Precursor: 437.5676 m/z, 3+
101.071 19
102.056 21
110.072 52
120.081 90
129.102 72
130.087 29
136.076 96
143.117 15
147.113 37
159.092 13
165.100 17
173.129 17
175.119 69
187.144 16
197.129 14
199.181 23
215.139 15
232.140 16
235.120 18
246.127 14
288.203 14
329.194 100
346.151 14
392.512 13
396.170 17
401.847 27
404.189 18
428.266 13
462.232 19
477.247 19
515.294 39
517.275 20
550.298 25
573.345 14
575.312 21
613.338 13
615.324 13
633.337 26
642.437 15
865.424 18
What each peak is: y1+ (175.119), y2+ (232.140), y3+ (329.194), y3++ (165.100), y4+ (428.266), y5+ (515.294), b2+ (235.120), b4+ (477.247), b6+ (633.337), b3-H2O+ (346.151), b6-H2O+ (615.324), b8-H2O+ (865.424), int VP (197.129), immonium E (102.056), immonium H (110.072), immonium Y (136.076)
Match: HPEIVGYSVPGR [very high, 99%]
Modified residues: none; Molecular formula: C59H91N17O17; Calculated mass: 1309.6779 Da; Mass error: +2.4 ppm; Explained intensity: 49%; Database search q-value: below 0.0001; Protein: Dynamin-binding protein (DNMBP, Q6XZF7); Position in protein: 1471-1482; Observed mass: 1309.681 Da

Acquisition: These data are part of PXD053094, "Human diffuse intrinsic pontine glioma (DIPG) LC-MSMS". The sample was taken from Homo sapiens. Sample conditions: material: anti-Flag immunoprecipitate from whole-cell lysate; extract: Flag affinity pull-down, SDS-PAGE gel bands. Proteolytic enzyme: trypsin. Peptides were fragmented with HCD and the spectra were recorded on Q Exactive HF.